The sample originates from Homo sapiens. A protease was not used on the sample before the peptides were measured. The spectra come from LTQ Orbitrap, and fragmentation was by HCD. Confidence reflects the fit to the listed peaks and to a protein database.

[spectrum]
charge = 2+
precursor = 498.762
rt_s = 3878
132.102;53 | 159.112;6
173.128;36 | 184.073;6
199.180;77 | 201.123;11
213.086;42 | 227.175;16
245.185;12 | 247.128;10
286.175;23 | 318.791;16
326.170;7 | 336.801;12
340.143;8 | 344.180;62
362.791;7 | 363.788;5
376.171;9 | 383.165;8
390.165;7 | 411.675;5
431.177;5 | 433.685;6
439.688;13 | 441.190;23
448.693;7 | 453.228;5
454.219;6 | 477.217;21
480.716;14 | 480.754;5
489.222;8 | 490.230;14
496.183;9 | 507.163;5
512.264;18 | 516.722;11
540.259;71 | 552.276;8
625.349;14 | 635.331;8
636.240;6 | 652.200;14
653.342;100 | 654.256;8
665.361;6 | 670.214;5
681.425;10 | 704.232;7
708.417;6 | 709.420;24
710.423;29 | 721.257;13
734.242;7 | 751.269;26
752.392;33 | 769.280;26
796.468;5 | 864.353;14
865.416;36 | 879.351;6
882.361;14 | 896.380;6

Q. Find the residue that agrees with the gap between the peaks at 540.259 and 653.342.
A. Peak-to-peak difference 113.083; matches leucine or isoleucine (L/I), residue mass 113.084.

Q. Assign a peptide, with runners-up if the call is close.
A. SLCHVLPDL
Posterior probability: 99%
Could also be: none

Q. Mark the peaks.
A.
y1: 132.102
a2: 173.128
b2: 201.123
y2: 247.128
y3-H2O: 326.170
CHV internal: 340.143
y3: 344.180
b4: 441.190
LCHV internal: 453.228
a5: 512.264
b5: 540.259
a6: 625.349
b6-H2O: 635.331
b6: 653.342
b8: 865.416

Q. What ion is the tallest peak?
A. m/z 653.342 corresponds to b6, i.e. the first 6 residues (SLCHVL), charge 1+.

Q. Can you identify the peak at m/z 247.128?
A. What appears at m/z 247.128 is y2, namely the last 2 residues (DL), charge 1+.

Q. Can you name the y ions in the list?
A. y1, y2 and y3.